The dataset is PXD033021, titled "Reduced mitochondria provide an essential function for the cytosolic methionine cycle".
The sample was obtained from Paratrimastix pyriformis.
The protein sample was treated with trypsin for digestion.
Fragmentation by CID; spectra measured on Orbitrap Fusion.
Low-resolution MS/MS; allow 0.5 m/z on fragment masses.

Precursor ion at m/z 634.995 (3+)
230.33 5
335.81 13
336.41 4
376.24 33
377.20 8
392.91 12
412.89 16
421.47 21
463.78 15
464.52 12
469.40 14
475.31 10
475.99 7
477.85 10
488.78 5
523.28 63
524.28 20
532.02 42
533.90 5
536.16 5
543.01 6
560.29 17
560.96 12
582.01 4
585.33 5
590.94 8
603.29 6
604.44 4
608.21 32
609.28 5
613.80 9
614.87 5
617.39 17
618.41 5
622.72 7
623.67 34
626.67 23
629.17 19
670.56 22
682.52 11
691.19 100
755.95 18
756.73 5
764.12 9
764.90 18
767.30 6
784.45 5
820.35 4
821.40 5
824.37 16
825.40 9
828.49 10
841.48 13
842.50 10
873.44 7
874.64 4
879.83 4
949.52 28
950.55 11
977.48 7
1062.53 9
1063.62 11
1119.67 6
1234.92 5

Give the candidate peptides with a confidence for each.
[+229.1629]-LTC[+57.0215]SEELGNFM[+15.9949]K[+229.1629] (99%)

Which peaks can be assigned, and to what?
691.19: b10^2 or b4
523.28: y2
532.02: b7^2
376.24: y1
608.21: b9-18^2
949.52: b6
670.56: y3
421.47: y5^2
524.28: y2 isotope
629.17: precursor-18^3
560.29: b8^2
617.39: b9^2
824.37: y5-17
335.81: y3^2
841.48: y5
392.91: y4^2
950.55: b6 isotope
477.85: y6^2
475.31: b6^2
825.40: y5-17 isotope
1062.53: b7
377.20: y1 isotope
1119.67: b8
784.45: y4
820.35: b5